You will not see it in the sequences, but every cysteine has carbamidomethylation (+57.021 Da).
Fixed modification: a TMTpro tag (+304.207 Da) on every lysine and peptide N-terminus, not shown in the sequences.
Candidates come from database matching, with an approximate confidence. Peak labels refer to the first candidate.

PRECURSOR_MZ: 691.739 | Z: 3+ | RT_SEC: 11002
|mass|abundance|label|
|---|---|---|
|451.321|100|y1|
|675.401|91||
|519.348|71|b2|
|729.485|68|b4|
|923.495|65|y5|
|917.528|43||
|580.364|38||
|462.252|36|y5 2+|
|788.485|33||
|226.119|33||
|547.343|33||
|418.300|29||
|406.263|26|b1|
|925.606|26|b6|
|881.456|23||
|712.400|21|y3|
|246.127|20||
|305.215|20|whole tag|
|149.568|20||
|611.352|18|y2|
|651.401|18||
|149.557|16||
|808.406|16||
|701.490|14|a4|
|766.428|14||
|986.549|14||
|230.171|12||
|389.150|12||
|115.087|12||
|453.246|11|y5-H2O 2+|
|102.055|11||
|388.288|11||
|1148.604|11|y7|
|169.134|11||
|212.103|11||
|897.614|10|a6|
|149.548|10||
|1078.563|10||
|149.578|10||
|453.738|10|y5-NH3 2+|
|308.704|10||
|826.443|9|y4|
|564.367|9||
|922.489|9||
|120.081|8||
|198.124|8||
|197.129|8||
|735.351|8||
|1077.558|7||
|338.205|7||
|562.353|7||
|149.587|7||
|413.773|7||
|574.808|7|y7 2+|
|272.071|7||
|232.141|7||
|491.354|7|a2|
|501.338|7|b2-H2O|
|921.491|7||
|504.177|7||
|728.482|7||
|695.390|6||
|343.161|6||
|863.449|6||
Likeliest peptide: TIPLPVPQPNTCK, 99%
Elemental formula: C81[13C]14H159N19[15N]4O25S | Monoisotopic mass: 2072.1949 Da | Bonds covered: 9 of 12 | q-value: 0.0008 | From protein: Fibulin-2 (Fbln2, P37889) | Protein positions: 662-674 | Termini: one end was not made by the enzyme

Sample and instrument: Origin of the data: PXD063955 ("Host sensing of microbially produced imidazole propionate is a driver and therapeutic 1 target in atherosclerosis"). The sample was taken from Mus musculus. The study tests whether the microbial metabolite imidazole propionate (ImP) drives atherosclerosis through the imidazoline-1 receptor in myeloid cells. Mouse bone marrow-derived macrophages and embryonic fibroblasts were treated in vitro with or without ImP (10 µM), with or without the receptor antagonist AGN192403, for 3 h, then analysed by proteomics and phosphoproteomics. The protease used was trypsin. For these measurements the instrument was Orbitrap Fusion and fragmentation was done by HCD.